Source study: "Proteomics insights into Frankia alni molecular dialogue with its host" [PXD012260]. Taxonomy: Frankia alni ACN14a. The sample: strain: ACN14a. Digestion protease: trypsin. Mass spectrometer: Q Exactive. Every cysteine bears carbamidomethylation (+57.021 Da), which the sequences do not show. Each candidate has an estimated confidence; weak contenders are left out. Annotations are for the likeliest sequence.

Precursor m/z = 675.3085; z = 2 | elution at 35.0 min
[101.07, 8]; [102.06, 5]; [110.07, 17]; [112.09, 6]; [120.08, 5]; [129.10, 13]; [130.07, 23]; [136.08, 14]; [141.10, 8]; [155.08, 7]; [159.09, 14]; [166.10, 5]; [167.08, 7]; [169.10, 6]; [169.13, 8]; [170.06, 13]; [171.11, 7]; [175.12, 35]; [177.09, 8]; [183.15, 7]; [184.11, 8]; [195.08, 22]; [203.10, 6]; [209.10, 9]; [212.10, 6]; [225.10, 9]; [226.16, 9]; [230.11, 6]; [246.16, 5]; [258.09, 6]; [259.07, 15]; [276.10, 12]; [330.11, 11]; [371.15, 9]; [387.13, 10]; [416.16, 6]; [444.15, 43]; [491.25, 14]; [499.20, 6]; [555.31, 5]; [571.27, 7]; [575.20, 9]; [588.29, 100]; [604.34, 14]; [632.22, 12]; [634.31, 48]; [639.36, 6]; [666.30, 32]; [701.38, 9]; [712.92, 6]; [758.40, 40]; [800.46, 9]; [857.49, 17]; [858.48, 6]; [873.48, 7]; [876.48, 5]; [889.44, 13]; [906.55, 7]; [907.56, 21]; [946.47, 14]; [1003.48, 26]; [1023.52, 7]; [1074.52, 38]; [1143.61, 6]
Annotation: 175.12 y_1 +R; 246.16 y_2 +A; 588.29 y_6; 701.38 y_7 +L; 758.40 y_8 +G; 889.44 y_9 +M; 946.47 y_10 +G; 1003.48 y_11 +G; 1074.52 y_12 +A; 276.10 b_2 +QM[Oxidation]; 571.27 y_6-NH3; 212.10 b_2-CH4SO; 258.09 b_2-H2O; 259.07 b_2-NH3; 330.11 b_3-NH3; 387.13 b_4-NH3; 444.15 b_5-NH3; 575.20 b_6-NH3; 632.22 b_7-NH3; 101.07 a_1; 666.30 p-H2O²⁺; 155.08 int PG; 171.11 int GL; 112.09 Imm-R-NH3
Sequences that fit:
  QM[Oxidation]AGGMGLPGGMAR, probability 0.99
Formula: C53H92N18O17S3
Calculated monoisotopic mass: 1348.6050 Da
Precursor error: -1.9 ppm
Protein: Signal recognition particle protein (ffh, Q0RDP1)